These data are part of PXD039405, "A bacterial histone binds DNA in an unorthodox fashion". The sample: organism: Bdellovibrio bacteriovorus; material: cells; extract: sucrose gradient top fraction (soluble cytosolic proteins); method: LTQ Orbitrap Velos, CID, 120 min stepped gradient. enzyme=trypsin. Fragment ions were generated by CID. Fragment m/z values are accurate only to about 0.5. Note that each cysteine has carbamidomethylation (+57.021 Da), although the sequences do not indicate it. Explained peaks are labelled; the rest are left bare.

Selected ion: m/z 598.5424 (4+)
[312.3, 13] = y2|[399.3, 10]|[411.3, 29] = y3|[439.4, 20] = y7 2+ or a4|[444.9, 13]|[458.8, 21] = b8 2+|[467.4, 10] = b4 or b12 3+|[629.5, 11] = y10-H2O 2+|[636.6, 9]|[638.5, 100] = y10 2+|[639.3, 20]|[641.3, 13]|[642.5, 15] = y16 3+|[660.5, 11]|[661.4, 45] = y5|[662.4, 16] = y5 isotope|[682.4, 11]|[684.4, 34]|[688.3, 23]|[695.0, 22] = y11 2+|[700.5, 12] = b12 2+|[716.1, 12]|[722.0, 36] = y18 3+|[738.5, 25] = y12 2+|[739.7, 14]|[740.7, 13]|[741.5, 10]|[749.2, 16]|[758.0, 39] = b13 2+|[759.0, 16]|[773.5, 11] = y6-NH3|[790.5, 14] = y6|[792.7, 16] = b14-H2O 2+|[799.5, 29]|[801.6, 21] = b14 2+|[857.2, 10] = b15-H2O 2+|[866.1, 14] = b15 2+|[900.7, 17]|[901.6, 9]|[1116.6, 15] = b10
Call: DLTHVVNHSLPWDSESYVHR
Match confidence: very strong
Close rivals: none
PTMs: none
Formula: C106H155N31O33
Monoisotopic mass: 2390.1404 Da
Precursor mass error: +0.1 ppm
Protein's organism: Bdellovibrio bacteriovorus
Order not fixed by the main ion series: D1-L2, T3-H4, V5-H8, P11-W12, S16-Y17, H19-R20